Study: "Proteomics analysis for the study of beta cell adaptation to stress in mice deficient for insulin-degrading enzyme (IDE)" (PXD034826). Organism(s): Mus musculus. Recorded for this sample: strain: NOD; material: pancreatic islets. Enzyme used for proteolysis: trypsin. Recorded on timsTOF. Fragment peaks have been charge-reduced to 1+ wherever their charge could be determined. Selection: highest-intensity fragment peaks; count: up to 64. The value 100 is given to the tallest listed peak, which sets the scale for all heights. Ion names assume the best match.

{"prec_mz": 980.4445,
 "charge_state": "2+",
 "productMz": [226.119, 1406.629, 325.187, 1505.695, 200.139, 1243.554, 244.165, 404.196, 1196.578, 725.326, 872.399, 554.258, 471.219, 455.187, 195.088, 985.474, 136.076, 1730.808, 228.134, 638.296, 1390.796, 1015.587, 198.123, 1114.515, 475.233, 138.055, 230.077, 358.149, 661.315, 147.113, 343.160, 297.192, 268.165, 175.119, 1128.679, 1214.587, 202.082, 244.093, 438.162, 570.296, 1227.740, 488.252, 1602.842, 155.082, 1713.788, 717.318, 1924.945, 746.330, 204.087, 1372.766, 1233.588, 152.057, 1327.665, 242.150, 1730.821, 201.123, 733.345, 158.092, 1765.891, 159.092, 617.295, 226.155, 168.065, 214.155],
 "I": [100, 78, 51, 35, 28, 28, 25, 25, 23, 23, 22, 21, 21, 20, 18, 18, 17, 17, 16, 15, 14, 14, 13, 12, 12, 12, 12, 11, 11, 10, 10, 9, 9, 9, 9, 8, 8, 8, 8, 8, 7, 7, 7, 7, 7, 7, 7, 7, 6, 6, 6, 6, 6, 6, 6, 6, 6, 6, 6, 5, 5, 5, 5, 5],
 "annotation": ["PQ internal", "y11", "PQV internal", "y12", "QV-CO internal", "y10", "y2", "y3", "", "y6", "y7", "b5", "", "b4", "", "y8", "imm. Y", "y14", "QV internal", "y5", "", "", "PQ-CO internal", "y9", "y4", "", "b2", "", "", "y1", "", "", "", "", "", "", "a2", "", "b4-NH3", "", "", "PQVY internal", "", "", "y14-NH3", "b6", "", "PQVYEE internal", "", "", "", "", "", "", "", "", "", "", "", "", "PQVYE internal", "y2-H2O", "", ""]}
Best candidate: [+57.0215]-GDPQVYEELFSYAC[+57.0215]PK, probability 65%; or GD[+57.0215]PQVYEELFSYAC[+57.0215]PK, probability 5%
Precursor neutral mass: 1958.874 Da